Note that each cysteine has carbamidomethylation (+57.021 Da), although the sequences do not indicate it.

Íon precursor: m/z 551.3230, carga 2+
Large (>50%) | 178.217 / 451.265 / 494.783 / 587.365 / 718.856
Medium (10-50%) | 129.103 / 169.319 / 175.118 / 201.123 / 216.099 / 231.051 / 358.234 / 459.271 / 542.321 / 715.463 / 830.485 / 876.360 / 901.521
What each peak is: y1 175.12 | y4 459.27 | y5 587.37 | y6 715.46 | y6++ 358.23 | y7 830.49 | y8 901.52 | y8++ 451.27 | y9++ 494.78 | b2 201.12 | precursor-H2O++ 542.32
Possible identities:
- ISADKKNLGR [very high, 99%]
Mods: none; Calculated monoisotopic mass: 1100.6302 Da; Neutral mass: 1100.631 Da

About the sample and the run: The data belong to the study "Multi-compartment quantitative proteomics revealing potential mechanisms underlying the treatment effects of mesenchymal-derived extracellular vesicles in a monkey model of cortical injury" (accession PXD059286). Taxon: Macaca mulatta. Conditions of this sample: material: depleted plasma; health: cortical injury of primary motor cortex; time: 14 days after injury (before second infusion). The enzyme used for digestion was trypsin. The instrument was Orbitrap Fusion Lumos, and the fragmentation method was HCD.